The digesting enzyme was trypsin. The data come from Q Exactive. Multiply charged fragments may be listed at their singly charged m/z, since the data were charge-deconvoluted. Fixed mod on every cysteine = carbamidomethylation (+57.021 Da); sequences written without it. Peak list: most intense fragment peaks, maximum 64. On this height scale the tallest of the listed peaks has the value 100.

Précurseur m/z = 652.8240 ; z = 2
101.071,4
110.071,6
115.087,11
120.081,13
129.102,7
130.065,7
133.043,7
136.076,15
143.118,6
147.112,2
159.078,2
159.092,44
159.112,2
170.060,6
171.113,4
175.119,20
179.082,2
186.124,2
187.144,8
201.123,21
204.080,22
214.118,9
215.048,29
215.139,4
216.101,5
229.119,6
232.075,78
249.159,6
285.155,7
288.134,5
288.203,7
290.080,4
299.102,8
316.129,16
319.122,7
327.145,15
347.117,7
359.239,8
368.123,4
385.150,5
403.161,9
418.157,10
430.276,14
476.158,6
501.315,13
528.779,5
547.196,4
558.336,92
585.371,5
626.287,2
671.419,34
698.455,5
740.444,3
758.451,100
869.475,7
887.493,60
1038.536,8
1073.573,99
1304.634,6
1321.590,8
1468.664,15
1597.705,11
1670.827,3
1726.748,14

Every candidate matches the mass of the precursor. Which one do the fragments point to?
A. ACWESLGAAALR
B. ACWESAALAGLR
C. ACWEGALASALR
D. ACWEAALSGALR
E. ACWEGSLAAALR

A; ACWESLGAAALR.

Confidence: 99%
Assignments: 758.451 y8, 1073.573 y10, 558.336 y6, 232.075 b2, 887.493 y9, 159.092 W immonium, 671.419 y7, 204.080 a2, 201.123 int SL, 175.119 y1, 316.129 int WE, 430.276 y4, 501.315 y5, 418.157 b3, 214.118 int AAA, 403.161 int WES, 359.239 y3, 347.117 int CW, 133.043 C(cam) immonium, 319.122 int CW-CO, 288.203 y2, 869.475 y9-H2O, 1304.634 parent, 476.158 int CWE, 143.118 int LG-CO, 288.134 int WE-CO, 528.779 y10-NH3++, 385.150 int WES-H2O, 547.196 b4, 171.113 int LG, 740.444 y8-H2O